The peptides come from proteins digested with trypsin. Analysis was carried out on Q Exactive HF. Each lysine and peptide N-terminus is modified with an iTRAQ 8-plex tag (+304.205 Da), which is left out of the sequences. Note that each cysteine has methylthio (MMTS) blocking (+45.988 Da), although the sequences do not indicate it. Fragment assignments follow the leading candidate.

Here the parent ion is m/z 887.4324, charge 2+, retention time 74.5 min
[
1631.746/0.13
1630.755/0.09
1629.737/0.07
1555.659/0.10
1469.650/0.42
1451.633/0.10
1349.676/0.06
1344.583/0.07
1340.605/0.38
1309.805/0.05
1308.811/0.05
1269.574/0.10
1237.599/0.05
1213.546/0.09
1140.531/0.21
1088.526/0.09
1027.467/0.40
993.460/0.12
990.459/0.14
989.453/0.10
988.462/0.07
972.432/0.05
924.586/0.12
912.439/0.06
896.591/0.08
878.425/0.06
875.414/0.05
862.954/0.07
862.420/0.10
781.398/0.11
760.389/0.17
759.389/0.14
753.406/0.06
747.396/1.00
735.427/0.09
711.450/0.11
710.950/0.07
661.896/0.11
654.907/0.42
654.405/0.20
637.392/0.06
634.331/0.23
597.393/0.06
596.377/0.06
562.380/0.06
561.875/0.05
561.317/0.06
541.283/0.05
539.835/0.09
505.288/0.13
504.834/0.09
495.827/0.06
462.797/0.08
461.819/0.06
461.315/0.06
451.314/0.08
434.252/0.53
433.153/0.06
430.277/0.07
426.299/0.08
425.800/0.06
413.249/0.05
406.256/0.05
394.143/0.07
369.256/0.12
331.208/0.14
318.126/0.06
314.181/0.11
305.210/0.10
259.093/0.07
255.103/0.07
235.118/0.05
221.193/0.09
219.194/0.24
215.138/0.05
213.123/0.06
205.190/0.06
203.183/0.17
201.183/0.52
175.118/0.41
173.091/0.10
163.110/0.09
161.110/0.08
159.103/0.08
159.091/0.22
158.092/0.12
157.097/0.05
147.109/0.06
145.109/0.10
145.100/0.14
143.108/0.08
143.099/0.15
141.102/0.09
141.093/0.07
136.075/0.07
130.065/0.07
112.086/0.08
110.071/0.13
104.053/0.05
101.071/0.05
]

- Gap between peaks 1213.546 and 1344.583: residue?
  Gap: 131.037 | Match: methionine (M) | Residue mass: 131.040

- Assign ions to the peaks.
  {"104.053": "M immonium", "112.086": "R-NH3 immonium", "158.092": "y1-NH3+", "159.091": "W immonium", "175.118": "y1+", "305.210": "tag ion", "314.181": "y3-NH3+", "331.208": "y3+", "394.143": "FMD internal", "406.256": "a1+", "413.249": "y4-NH3+", "430.277": "y4+", "433.153": "MDW internal", "434.252": "b1+", "505.288": "b2+", "561.317": "y5+", "634.331": "b3+", "747.396": "y6+", "753.406": "a4+", "781.398": "b4+", "862.420": "y7+", "878.425": "precursor-H2O++", "912.439": "b5+", "993.460": "y8+", "1027.467": "b6+", "1140.531": "y9+", "1213.546": "b7+", "1269.574": "y10+", "1340.605": "y11+", "1344.583": "b8+"}

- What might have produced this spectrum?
  EAEFMDWMVGVR (prob. 99%)

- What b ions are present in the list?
  b1, b2, b3, b4, b5, b6, b7 and b8.

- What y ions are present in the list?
  y1, y3, y4, y5, y6, y7, y8, y9, y10 and y11.

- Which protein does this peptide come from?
  Peptidase M20 dimerisation domain-containing protein (LOC543167, A0A3B6GT16), residues 37 to 48; it is shared, with other genes numbering 5.